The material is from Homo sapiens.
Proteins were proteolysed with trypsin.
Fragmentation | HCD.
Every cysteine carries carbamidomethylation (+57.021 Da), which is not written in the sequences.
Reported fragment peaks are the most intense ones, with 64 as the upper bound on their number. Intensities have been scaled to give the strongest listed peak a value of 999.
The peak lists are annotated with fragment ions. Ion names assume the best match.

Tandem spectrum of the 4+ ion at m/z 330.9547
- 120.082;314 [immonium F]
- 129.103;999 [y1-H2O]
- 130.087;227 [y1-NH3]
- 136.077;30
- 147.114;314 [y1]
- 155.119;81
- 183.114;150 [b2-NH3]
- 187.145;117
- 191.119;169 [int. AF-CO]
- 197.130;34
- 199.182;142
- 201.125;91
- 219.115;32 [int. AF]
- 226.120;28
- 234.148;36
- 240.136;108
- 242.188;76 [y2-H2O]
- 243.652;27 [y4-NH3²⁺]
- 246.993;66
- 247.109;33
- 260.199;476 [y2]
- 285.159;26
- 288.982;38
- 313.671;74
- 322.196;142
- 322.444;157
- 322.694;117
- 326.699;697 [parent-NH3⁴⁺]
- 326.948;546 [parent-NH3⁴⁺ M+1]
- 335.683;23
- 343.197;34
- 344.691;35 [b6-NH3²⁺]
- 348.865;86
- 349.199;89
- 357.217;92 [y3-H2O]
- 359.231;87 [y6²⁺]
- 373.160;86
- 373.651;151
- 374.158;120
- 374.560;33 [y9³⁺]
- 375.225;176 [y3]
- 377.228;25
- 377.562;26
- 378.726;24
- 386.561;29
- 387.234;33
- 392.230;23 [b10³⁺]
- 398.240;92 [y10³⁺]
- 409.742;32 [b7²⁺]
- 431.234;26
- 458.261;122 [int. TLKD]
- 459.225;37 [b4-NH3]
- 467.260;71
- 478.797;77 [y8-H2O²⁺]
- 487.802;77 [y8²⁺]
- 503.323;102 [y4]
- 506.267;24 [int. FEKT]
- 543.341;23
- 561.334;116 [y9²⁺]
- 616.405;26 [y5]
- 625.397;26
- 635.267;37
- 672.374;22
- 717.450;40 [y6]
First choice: KAFEKTLKDLK
Probability correct: 0.99
Chemical formula: C61H105N15O17 | Mass error: +6.4 ppm | Share of listed intensity explained: 70% | Measured neutral mass: 1319.790 Da | Order taken from the database: E4-K5